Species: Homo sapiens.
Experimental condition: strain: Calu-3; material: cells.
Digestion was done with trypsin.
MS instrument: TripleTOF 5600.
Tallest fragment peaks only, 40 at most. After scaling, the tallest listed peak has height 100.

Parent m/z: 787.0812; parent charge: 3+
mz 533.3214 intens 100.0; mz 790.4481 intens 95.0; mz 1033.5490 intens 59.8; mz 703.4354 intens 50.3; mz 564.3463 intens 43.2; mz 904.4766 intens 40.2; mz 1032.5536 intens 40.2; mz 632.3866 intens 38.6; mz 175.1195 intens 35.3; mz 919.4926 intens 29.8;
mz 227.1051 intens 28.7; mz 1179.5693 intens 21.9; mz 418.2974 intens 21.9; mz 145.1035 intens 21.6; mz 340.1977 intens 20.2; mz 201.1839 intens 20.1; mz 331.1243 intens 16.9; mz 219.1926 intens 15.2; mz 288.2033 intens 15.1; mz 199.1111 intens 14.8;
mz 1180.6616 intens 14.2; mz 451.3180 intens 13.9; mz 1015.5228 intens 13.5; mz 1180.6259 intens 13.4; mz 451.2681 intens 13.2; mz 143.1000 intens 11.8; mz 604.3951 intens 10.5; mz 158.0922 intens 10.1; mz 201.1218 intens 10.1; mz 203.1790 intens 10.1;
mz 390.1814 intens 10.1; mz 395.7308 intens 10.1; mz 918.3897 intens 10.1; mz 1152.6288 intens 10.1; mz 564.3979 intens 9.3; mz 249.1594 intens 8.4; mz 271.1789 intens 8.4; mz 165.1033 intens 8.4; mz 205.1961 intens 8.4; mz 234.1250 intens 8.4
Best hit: [+304.2054]-LDVATDNFFQNPELYIR - 0.99
Modified residues: an iTRAQ 8-plex tag on the N-terminus
Elemental formula: C101[13C]7H163N26[15N]O32
Calculated mass: 2358.2163 Da
Bond coverage: 14 of 16
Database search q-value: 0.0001
Species: Homo sapiens
Peaks accounted for:
175.1195,y1
288.2033,y2
451.2681,y3
564.3463,y4
790.4481,y6
395.7308,y6^2
904.4766,y7
1032.5536,y8
418.2974,b1
533.3214,b2
632.3866,b3
703.4354,b4
919.4926,b6
1033.5490,b7
1180.6259,b8
158.0922,y1-NH3
271.1789,y2-NH3
1015.5228,b7-H2O
604.3951,a3
1152.6288,a8
227.1051,PE internal
331.1243,TDN internal